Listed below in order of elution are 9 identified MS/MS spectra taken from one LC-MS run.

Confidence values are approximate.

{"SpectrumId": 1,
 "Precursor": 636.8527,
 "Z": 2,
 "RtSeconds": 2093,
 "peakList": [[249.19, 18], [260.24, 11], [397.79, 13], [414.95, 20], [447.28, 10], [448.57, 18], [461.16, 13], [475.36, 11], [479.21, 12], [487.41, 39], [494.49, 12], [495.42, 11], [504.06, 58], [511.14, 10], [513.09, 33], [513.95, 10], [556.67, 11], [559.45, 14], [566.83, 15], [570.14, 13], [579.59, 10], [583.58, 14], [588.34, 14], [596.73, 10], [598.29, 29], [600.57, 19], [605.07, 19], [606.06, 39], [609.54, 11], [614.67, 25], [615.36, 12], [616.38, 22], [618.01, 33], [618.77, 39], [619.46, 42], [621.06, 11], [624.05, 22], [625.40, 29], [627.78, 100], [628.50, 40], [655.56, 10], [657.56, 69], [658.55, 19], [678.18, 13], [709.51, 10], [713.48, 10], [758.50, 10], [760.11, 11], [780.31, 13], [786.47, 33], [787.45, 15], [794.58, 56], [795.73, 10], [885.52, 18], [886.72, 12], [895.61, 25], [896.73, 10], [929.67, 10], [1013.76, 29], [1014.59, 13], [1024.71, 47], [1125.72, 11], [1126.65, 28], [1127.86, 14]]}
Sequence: TFETHGIVQIK
Estimated confidence: 0.99
Alternatives: nothing close
Precursor mass error: +2.7 ppm | Bond coverage: 9 of 10 | Protein's organism: Acanthamoeba castellanii | Order taken from the database: T1-F2
Interpreted peaks:
| m/z | ion |
|---|---|
| 260.24 | y2 +IK |
| 487.41 | y4 +VQ |
| 600.57 | y5 +I |
| 657.56 | y6 +G |
| 794.58 | y7 +H |
| 895.61 | y8 +T |
| 448.57 | y8^2+ |
| 1024.71 | y9 +E |
| 513.09 | y9^2+ |
| 249.19 | b2 +TF |
| 479.21 | b4 +ET |
| 616.38 | b5 +H |
| 786.47 | b7 +GI |
| 885.52 | b8 +V |
| 1126.65 | b10 +QI |
| 598.29 | b5-H2O |
| 588.34 | a5 |
| 758.50 | a7 |
| 627.78 | parent-H2O^2+ |
| 658.55 | y6 isotope |
| 787.45 | b7 isotope |
| 795.73 | y7 isotope |
| 886.72 | b8 isotope |
| 896.73 | y8 isotope |

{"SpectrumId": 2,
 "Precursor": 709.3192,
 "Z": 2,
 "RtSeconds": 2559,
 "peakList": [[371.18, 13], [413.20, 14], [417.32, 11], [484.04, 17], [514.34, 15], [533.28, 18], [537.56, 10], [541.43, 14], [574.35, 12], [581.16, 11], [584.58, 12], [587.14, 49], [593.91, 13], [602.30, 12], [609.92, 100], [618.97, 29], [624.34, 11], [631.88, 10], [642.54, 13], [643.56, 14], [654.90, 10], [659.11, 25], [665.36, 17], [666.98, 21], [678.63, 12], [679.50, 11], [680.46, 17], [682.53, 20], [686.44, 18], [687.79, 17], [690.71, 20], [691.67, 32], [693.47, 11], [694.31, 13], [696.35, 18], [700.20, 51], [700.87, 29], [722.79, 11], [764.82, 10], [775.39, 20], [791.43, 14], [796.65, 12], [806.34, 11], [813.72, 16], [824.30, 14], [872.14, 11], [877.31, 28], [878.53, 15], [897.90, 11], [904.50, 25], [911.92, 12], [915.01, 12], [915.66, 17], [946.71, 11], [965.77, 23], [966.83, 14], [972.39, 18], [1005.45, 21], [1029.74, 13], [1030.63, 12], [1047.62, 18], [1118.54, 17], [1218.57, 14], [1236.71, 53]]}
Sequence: EAVIGAYAEC[+57.0215]TAY
Estimated confidence: 0.99
Alternatives: nothing close
Precursor mass error: +0.5 ppm | Bond coverage: 6 of 12 | Protein's organism: Acanthamoeba castellanii | Order taken from the database: E1-V3, G5-A6, Y7-A8, C10-A12
Interpreted peaks:
| m/z | ion |
|---|---|
| 514.34 | y4 |
| 877.31 | y7 +YAE |
| 1005.45 | y9 +GA |
| 1118.54 | y10 +I |
| 413.20 | b4 |
| 541.43 | b6 +GA |
| 775.39 | b8 +YA |
| 904.50 | b9 +E |
| 1236.71 | b12 +C[+57.0215]TA |
| 696.35 | y6-H2O |
| 686.44 | b7-H2O |
| 1218.57 | b12-H2O |
| 700.20 | parent-H2O^2+ |

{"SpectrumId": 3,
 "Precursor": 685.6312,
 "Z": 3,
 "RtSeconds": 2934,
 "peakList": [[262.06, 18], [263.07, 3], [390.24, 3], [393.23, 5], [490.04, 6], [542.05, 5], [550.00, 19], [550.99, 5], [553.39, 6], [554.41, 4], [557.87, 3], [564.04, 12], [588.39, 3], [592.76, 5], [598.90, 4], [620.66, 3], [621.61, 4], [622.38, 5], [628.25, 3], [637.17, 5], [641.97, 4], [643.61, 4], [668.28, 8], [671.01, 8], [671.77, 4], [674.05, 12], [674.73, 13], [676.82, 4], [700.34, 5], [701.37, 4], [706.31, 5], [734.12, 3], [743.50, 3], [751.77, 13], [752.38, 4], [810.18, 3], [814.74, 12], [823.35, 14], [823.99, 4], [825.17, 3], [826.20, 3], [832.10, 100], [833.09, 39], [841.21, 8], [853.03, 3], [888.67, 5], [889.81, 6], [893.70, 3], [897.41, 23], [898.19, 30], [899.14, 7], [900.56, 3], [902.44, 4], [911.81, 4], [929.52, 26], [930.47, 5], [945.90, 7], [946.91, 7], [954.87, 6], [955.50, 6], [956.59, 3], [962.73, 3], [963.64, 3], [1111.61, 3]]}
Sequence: FNMPGHQSGGIDNFYHSF
Estimated confidence: 0.99
Alternatives: nothing close
Precursor mass error: -1.1 ppm | Bond coverage: 7 of 17 | Protein's organism: Acanthamoeba castellanii | Order taken from the database: F1-N2, P4-Q7, S8-I11, D12-N13, H16-F18
Interpreted peaks:
| m/z | ion |
|---|---|
| 390.24 | y3 +HSF |
| 553.39 | y4 +Y |
| 700.34 | y5 +F |
| 929.52 | y7 +DN |
| 622.38 | y11^2+ |
| 832.10 | y15^2+ |
| 897.41 | y16^2+ +M |
| 262.06 | b2 +FN |
| 393.23 | b3 +M |
| 564.04 | b11^2+ |
| 751.77 | b14^2+ +DNF |
| 823.35 | y15-NH3^2+ or y15-H2O^2+ |
| 930.47 | y7 isotope |

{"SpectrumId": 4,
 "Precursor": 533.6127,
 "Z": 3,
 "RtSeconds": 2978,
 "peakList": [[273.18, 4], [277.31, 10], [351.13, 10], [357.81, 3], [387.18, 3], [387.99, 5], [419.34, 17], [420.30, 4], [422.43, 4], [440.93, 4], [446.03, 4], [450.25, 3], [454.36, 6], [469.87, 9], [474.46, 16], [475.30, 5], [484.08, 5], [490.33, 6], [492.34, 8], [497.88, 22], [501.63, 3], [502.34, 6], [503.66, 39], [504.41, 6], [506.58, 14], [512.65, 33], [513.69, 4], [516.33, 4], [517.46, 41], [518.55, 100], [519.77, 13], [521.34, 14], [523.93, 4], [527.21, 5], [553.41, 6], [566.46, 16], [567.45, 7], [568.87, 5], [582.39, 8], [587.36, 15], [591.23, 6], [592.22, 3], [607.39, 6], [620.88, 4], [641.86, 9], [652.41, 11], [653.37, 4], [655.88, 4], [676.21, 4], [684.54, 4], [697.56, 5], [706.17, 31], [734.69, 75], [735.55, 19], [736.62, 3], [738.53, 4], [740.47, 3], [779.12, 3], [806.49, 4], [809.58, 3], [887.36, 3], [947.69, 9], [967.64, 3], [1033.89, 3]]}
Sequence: MGGAVHVPGNLFFPR
Estimated confidence: 0.99
Alternatives: nothing close
Precursor mass error: -1.6 ppm | Bond coverage: 8 of 14 | Protein's organism: Acanthamoeba castellanii | Order taken from the database: G3-A4, V5-H6, P8-G9, N10-L11, F13-R15
Interpreted peaks:
| m/z | ion |
|---|---|
| 419.34 | y3 +FPR |
| 566.46 | y4 +F |
| 947.69 | y8 |
| 474.46 | y8^2+ |
| 523.93 | y9^2+ +V |
| 641.86 | y11^2+ +VH |
| 706.17 | y13^2+ +GA |
| 734.69 | y14^2+ +G |
| 553.41 | b6 |
| 277.31 | b6^2+ |
| 652.41 | b7 +V |
| 806.49 | b9 +PG |
| 517.46 | b11^2+ +NL |
| 420.30 | y3 isotope |
| 567.45 | y4 isotope |
| 653.37 | b7 isotope |

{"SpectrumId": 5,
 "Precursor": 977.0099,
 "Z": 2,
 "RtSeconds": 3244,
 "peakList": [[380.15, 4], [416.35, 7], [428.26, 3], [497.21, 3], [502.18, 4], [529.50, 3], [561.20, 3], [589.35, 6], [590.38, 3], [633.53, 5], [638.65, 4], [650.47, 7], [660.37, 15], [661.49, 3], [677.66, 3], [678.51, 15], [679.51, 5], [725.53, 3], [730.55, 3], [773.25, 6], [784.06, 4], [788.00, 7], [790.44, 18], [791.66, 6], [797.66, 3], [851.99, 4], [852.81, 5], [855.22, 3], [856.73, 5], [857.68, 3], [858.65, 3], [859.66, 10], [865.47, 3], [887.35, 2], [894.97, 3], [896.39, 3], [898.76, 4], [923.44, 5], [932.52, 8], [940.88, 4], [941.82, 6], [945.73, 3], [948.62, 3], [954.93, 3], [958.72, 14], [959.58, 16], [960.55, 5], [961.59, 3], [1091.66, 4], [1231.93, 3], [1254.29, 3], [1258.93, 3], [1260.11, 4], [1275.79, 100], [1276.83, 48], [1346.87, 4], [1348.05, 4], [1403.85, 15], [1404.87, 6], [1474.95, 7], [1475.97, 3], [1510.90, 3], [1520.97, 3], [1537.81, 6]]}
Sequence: SYEVAGAPSSFQSLILQR
Estimated confidence: 0.99
Alternatives: nothing close
Precursor mass error: +2.5 ppm | Bond coverage: 9 of 17 | Order taken from the database: S1-Y2, P8-S9, S10-L14, L16-R18
Interpreted peaks:
| m/z | ion |
|---|---|
| 416.35 | y3 +LQR |
| 529.50 | y4 +I |
| 1091.66 | y9 |
| 1275.79 | y11 +PS |
| 1346.87 | y12 +A |
| 1403.85 | y13 +G |
| 1474.95 | y14 +A |
| 851.99 | y16^2+ +EV |
| 380.15 | b3 +SYE |
| 678.51 | b7 |
| 1537.81 | b15 |
| 589.35 | b6-H2O |
| 660.37 | b7-H2O |
| 650.47 | a7 |
| 590.38 | b6-H2O isotope |
| 661.49 | b7-H2O isotope |
| 679.51 | b7 isotope |
| 1276.83 | y11 isotope |
| 1348.05 | y12 isotope |
| 1404.87 | y13 isotope |
| 1475.97 | y14 isotope |

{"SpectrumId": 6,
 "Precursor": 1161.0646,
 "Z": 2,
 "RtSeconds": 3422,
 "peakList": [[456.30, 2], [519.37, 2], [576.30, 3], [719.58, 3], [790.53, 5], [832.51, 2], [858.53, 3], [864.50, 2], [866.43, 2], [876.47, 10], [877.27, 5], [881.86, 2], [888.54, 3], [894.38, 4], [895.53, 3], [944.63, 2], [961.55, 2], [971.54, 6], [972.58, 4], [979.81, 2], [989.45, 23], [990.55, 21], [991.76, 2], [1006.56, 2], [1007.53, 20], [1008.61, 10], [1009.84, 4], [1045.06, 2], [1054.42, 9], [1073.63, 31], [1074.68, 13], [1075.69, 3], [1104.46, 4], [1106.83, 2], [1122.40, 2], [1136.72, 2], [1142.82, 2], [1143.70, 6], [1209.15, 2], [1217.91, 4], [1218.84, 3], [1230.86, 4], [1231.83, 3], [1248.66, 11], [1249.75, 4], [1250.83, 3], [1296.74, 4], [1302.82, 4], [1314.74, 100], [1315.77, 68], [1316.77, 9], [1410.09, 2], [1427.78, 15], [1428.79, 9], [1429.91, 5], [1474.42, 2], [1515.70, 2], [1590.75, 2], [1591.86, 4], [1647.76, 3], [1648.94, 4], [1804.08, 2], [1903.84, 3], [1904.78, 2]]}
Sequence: LTWGSEGYLPGSPGEASLTGWR
Estimated confidence: 0.99
Alternatives: nothing close
Precursor mass error: +1.0 ppm | Bond coverage: 9 of 21 | Order taken from the database: L1-T2, W3-E6, P10-S12, P13-E15, S17-L18, T19-R22
Interpreted peaks:
| m/z | ion |
|---|---|
| 519.37 | y4 |
| 719.58 | y6 +SL |
| 790.53 | y7 +A |
| 1073.63 | y10 +PGE |
| 1314.74 | y13 +PGS |
| 1427.78 | y14 +L |
| 1590.75 | y15 +Y |
| 1647.76 | y16 +G |
| 1054.42 | y20^2+ |
| 894.38 | b8 |
| 1007.53 | b9 +L |
| 1248.66 | b12 +PGS |
| 1296.74 | y13-H2O |
| 876.47 | b8-H2O |
| 989.45 | b9-H2O |
| 866.43 | a8 |
| 895.53 | b8 isotope |
| 1008.61 | b9 isotope |
| 1074.68 | y10 isotope |
| 1249.75 | b12 isotope |
| 1315.77 | y13 isotope |
| 1428.79 | y14 isotope |

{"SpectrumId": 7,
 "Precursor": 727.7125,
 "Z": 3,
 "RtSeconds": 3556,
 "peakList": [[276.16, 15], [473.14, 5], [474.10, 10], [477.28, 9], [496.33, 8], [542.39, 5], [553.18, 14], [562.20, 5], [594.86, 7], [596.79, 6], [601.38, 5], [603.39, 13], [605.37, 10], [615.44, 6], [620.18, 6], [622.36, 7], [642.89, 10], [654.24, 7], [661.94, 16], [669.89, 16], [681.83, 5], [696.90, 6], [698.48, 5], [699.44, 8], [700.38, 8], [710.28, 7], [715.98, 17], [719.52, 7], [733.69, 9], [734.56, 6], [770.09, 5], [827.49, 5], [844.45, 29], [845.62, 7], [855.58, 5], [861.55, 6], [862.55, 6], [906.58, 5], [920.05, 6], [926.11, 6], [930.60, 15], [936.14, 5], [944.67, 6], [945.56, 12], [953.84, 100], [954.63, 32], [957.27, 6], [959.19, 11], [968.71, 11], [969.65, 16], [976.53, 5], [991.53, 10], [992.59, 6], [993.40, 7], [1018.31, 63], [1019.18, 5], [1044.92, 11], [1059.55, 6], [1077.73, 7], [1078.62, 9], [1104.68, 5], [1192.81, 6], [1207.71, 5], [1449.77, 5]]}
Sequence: FQPSVDGIFLTDQPYNLVK
Estimated confidence: 0.90
Alternatives: nothing close
Precursor mass error: +0.1 ppm | Bond coverage: 9 of 18 | Protein's organism: Acanthamoeba castellanii | Order taken from the database: F1-Q2, P3-I8, D12-Q13, P14-Y15, N16-L17
Interpreted peaks:
| m/z | ion |
|---|---|
| 473.14 | y4 |
| 733.69 | y6 +PY |
| 976.53 | y8 +DQ |
| 1077.73 | y9 +T |
| 953.84 | y17^2+ |
| 276.16 | b2 +FQ |
| 844.45 | b8 |
| 991.53 | b9 +F |
| 496.33 | b9^2+ |
| 1104.68 | b10 +L |
| 553.18 | b10^2+ |
| 603.39 | b11^2+ +T |
| 968.71 | b17^2+ |
| 1018.31 | b18^2+ +V |
| 1059.55 | y9-H2O |
| 827.49 | b8-NH3 |
| 715.98 | b13-H2O^2+ |
| 845.62 | b8 isotope |
| 992.59 | b9 isotope |

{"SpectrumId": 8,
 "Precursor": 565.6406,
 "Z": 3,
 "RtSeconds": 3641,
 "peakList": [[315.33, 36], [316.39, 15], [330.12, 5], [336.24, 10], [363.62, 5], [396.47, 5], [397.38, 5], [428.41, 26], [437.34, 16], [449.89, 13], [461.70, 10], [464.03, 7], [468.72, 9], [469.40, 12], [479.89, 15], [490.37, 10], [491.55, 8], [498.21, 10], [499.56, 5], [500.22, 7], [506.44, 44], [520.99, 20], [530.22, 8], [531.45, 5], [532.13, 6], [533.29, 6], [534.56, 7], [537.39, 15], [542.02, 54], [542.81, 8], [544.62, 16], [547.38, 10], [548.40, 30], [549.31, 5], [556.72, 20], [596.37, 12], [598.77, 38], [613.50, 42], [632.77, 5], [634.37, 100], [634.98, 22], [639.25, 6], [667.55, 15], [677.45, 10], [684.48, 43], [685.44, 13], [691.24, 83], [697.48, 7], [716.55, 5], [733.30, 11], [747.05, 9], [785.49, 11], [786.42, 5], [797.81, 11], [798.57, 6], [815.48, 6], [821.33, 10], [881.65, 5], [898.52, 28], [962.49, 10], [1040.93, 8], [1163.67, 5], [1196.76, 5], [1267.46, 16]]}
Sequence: NANNLEELIANALPAK
Estimated confidence: 0.90
Alternatives: nothing close
Precursor mass error: +0.0 ppm | Bond coverage: 7 of 15 | Protein's organism: Acanthamoeba castellanii | Order taken from the database: N1-E7, P14-K16
Interpreted peaks:
| m/z | ion |
|---|---|
| 315.33 | y3 +PAK |
| 428.41 | y4 +L |
| 499.56 | y5 +A |
| 613.50 | y6 +N |
| 684.48 | y7 +A |
| 785.49 | b7 |
| 898.52 | b8 +L |
| 449.89 | b8^2+ |
| 506.44 | b9^2+ +I |
| 542.02 | b10^2+ +A |
| 1196.76 | b11 +N |
| 598.77 | b11^2+ |
| 634.37 | b12^2+ +A |
| 691.24 | b13^2+ +L |
| 596.37 | y6-NH3 |
| 667.55 | y7-NH3 |
| 685.44 | y7 isotope |
| 786.42 | b7 isotope |

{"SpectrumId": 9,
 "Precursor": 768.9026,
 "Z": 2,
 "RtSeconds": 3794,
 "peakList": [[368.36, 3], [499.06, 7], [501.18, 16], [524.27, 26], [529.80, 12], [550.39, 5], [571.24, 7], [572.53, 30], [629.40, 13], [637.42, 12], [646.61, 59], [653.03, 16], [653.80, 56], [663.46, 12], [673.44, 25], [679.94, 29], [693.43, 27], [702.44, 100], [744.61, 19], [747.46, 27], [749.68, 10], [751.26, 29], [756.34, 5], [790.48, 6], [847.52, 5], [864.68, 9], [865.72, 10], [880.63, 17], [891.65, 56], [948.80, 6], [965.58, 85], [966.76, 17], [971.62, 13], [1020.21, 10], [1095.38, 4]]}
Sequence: LNTLGFFATPELVD
Estimated confidence: 0.90
Alternatives: nothing close
Precursor mass error: +2.3 ppm | Bond coverage: 4 of 13 | Protein's organism: Acanthamoeba castellanii | Order taken from the database: L1-F6, P10-D14
Interpreted peaks:
| m/z | ion |
|---|---|
| 572.53 | y5 |
| 673.44 | y6 +T |
| 744.61 | y7 +A |
| 891.65 | y8 +F |
| 646.61 | b6 |
| 864.68 | b8 +FA |
| 965.58 | b9 +T |
| 629.40 | b6-NH3 |
| 847.52 | b8-NH3 |
| 948.80 | b9-NH3 |
| 966.76 | b9 isotope |

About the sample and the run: Biological source: Acanthamoeba castellanii. Sample details: strain: ATCC 30010; material: extracellular vesicles from culture supernatant; medium: PYG medium (proteose peptone yeast extract glucose); extract: exosome-like vesicle protein, trypsin digest, desalted. Protease for the digest: trypsin. Fragment spectra were generated by CID and measured on LTQ Orbitrap. The fragment scans are low resolution (about ±0.5 m/z).